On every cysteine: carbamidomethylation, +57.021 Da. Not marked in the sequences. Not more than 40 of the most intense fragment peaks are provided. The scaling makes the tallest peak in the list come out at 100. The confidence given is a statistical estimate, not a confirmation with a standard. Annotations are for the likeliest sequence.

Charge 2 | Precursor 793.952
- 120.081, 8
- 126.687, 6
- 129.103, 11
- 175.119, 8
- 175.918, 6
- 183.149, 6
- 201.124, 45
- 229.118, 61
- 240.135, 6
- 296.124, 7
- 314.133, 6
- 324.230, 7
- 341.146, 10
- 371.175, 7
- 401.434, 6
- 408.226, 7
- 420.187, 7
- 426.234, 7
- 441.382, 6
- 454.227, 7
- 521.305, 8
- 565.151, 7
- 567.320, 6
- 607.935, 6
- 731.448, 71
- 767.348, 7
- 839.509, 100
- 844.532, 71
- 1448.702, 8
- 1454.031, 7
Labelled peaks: y(3) (408.226), y(4) (521.305), y(6) (731.448), y(7) (844.532), b(2) (229.118), y(1)-H2O (129.103), a(2) (201.124), int. LPL (324.230), immonium F (120.081)
Top hit: DLINGMVLPLLNFK
Chance of being right: 90%
Elemental formula: C74H123N17O19S
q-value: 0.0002
Observed mass: 1585.889 Da
Order taken from the database: D1-L2, I3-V7, P9-L10, N12-K14

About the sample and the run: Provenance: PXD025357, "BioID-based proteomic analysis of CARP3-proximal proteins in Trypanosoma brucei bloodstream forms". The specimen is from Trypanosoma brucei. Proteins were cut into peptides with trypsin. Run on Q Exactive. Processing: isotope clusters collapsed and converted to charge 1; other peaks left as measured.